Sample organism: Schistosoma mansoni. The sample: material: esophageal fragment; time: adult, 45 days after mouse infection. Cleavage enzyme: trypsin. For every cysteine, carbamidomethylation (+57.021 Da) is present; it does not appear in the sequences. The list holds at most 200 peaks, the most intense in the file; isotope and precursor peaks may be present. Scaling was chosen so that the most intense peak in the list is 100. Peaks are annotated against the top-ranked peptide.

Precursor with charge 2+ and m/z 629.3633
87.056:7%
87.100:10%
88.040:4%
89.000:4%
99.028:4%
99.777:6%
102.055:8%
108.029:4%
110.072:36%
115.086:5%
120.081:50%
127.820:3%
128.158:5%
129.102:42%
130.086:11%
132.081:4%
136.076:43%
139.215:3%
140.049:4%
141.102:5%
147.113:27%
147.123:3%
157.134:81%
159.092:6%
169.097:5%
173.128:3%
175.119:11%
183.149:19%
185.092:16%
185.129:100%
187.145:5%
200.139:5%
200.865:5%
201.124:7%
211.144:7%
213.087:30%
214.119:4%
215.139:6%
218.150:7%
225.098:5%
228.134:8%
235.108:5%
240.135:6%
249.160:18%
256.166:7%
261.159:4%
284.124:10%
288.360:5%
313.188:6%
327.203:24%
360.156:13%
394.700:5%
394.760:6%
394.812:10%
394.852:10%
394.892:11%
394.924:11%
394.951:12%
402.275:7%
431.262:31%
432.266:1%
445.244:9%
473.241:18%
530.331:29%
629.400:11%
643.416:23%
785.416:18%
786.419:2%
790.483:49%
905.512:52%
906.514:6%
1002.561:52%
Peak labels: 147.113 = y1 +K | 218.150 = y2 +A | 431.262 = y4 +NV | 530.331 = y5 +V | 643.416 = y6 +L | 790.483 = y7 +F | 905.512 = y8 +D | 1002.561 = y9 +P | 185.129 = b2 +AL | 256.166 = b3 +A | 129.102 = y1-H2O | 130.086 = y1-NH3 | 200.139 = y2-H2O | 201.124 = y2-NH3 | 157.134 = a2 | 141.102 = internal AP-CO | 169.097 = internal AP | 185.092 = internal PD-CO | 213.087 = internal PD | 214.119 = internal VN | 261.159 = internal FL | 284.124 = internal APD | 313.188 = internal VNV | 327.203 = internal LVN | 360.156 = internal PDF | 473.241 = internal PDFL | 87.056 = imm(N) | 88.040 = imm(D) | 120.081 = imm(F) | 432.266 = y4 13C | 906.514 = y8 13C
Assignment: ALAPDFLVNVAK
Assignment confidence: 0.99
Could also be: none
Elemental formula: C59H96N14O16; Monoisotopic mass: 1256.7129 Da; Share of listed intensity explained: 67%; Backbone bonds with an ion: 9 of 11; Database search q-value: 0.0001; Measured neutral mass: 1256.712 Da